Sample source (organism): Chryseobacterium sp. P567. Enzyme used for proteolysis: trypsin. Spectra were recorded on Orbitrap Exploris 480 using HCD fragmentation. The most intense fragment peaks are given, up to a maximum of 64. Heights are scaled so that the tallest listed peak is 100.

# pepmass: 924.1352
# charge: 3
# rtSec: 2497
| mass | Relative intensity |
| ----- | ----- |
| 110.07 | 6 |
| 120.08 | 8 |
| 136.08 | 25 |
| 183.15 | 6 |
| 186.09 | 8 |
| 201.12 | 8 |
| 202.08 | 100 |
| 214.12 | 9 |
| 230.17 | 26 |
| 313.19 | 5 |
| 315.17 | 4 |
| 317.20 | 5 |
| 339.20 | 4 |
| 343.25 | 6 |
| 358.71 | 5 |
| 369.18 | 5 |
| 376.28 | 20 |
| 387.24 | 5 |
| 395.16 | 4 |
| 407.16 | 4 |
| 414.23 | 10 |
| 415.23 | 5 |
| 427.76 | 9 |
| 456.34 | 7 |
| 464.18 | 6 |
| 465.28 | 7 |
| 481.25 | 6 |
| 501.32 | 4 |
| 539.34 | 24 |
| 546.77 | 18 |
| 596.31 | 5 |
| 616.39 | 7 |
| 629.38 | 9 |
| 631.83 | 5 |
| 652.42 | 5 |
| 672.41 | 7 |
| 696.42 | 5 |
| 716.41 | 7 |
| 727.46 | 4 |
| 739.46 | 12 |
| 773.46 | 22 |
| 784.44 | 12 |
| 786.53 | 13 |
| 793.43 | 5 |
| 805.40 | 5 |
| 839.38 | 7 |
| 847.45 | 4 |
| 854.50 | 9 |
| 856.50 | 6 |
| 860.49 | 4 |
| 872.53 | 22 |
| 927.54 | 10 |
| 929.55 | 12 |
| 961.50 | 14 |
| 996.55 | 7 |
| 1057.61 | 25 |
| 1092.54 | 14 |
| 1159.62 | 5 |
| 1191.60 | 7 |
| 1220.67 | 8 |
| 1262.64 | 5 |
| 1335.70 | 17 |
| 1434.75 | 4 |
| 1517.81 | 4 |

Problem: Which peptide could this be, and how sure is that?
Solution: [TMT6plex]-SAIQSMNMVAEGYYAADSIYK[TMT6plex]
Reliability: 99%

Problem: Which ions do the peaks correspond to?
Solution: 376.28 [y1], 539.34 [y2], 652.42 [y3], 739.46 [y4], 996.55 [y7], 1159.62 [y8], 317.20 [b1], 501.32 [b3], 629.38 [b4], 716.41 [b5], 847.45 [b6], 961.50 [b7], 1092.54 [b8], 1191.60 [b9], 1262.64 [b10], 313.19 [int. AIQ], 136.08 [Imm-Y], 230.17 [cleaved tag]

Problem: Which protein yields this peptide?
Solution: Glycerol-3-phosphate dehydrogenase (EG352_19510, A0A1Z3W8C4, Chryseobacterium indologenes), residues 289 to 309; it is shared, with other genes numbering 2.